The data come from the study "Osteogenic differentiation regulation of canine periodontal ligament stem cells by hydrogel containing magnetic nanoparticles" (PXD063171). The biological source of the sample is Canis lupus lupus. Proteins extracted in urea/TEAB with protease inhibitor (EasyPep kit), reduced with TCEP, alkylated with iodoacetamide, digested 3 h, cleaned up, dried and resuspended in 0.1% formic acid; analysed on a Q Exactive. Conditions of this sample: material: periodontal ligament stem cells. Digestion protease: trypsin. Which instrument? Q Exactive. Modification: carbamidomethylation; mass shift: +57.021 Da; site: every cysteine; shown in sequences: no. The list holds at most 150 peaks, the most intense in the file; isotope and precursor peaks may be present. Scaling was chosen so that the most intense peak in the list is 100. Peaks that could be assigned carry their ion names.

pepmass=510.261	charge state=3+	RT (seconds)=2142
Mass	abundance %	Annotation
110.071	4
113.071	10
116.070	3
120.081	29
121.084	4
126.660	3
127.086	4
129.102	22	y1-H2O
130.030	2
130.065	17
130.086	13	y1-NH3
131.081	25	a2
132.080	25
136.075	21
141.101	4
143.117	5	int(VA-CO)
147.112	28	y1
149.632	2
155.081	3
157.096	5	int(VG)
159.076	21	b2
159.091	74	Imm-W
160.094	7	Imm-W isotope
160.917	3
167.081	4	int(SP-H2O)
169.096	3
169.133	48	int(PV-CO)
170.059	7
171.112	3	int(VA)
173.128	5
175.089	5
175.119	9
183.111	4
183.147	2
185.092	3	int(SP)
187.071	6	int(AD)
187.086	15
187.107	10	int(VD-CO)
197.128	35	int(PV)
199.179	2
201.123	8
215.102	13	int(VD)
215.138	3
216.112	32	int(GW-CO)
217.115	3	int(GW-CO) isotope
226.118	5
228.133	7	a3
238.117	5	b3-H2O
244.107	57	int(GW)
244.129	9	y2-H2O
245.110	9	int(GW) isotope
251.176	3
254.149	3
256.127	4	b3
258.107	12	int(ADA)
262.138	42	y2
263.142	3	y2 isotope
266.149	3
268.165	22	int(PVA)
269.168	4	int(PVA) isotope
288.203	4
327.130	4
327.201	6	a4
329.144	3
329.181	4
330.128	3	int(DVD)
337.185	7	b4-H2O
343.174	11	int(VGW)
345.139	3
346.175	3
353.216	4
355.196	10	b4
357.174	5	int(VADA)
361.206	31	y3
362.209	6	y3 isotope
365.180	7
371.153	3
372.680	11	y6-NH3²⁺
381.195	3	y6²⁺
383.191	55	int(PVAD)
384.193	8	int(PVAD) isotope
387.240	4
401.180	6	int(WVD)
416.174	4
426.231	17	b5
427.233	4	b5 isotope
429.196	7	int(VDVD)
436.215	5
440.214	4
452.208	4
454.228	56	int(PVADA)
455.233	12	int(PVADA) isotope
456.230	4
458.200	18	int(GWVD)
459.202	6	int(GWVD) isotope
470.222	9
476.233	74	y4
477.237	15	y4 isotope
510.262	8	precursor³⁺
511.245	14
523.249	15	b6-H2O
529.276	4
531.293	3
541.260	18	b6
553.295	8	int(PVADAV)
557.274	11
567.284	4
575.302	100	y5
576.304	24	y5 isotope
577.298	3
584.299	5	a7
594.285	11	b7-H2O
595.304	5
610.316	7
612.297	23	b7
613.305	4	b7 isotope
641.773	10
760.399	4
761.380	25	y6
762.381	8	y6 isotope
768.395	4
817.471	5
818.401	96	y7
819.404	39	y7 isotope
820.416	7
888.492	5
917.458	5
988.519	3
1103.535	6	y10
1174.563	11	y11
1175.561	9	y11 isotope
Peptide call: ASPVADAVGWVDVDK (prob. 99%)
Monoisotopic mass: 1527.7569 Da
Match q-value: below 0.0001
From protein: Sulfide:quinone oxidoreductase, mitochondrial (SQOR, A0A8C0RIL1)
Protein positions: 306-320
Protein's organism: Canis lupus
Neutral mass: 1527.761 Da